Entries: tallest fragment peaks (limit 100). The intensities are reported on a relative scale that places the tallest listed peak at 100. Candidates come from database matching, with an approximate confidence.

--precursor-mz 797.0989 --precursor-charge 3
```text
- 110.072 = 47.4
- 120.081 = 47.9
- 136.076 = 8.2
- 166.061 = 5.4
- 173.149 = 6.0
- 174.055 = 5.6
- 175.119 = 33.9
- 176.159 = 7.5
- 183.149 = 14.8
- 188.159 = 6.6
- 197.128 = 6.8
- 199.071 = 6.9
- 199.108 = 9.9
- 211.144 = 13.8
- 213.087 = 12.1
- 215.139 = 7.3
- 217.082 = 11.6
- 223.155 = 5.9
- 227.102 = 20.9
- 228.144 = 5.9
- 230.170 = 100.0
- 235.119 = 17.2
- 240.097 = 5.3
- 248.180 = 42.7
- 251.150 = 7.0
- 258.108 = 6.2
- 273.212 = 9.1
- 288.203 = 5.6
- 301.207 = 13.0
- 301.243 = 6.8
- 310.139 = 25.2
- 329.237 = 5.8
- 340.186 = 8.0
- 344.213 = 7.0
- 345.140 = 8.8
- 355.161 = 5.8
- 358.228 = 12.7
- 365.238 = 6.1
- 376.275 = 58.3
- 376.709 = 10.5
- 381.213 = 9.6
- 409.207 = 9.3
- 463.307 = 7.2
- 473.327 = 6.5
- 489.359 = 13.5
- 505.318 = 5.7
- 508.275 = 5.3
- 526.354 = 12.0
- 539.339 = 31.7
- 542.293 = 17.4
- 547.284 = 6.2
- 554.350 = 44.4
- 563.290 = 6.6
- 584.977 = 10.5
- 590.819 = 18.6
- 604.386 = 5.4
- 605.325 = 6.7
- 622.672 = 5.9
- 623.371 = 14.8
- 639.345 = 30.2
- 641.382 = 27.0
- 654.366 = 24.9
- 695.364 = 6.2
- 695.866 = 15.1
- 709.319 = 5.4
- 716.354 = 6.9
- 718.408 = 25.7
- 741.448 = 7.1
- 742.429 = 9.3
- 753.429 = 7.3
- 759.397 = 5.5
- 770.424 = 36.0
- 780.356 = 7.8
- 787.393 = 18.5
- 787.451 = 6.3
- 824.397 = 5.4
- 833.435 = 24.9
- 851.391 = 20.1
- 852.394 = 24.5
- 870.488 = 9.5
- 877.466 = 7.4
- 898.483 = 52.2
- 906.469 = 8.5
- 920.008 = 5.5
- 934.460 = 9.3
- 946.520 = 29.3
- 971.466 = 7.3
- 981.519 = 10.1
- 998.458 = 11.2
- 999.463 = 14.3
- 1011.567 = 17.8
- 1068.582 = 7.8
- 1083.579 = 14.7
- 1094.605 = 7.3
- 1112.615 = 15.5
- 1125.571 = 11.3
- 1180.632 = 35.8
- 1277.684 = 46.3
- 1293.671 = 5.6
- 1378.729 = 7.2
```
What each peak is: 230.170 -> intact tag, 898.483 -> b7, 110.072 -> immonium H, 1277.684 -> y11, 554.350 -> b4, 770.424 -> b6, 1180.632 -> y10, 175.119 -> y1, 639.345 -> y11++, 946.520 -> y8, 641.382 -> b5, 718.408 -> y6, 833.435 -> y7, 590.819 -> y10++, 1011.567 -> b8, 542.293 -> y9++, 1112.615 -> b9, 623.371 -> b5-H2O, 1083.579 -> y9, 301.207 -> b1, 358.228 -> b2, 526.354 -> a4, 870.488 -> a7, 742.429 -> a6, 273.212 -> a1, 345.140 -> internal SEQ, 1094.605 -> b9-H2O, 1378.729 -> y12, 605.325 -> y5
Sequence: [TMT6plex]-AGPVSEQLTPPHLDLTSLER
Confidence in the match: 99%
PTMs: a TMT 6/10/11-plex tag on the N-terminus; Elemental formula: C102[13C]4H174N27[15N]O34; Theoretical neutral mass: 2388.2852 Da; Bonds covered: 15 of 19; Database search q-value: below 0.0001; Protein match: Cardiomyopathy-associated protein 5 (CMYA5, A0A3Q2HGQ7); Organism: Equus caballus; Residues the ladder does not order: P3-V4, T16-E19

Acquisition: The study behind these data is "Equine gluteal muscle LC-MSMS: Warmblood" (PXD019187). The biological material was derived from Equus caballus. Recorded for this sample: strain: Warmblood; material: gluteus medius muscle; mixed groups: myofibrillar myopathy and control horses in one TMT10 set; extract: RIPA buffer protein extract, tryptic peptides. Proteins were digested with trypsin. Acquired on Q Exactive HF.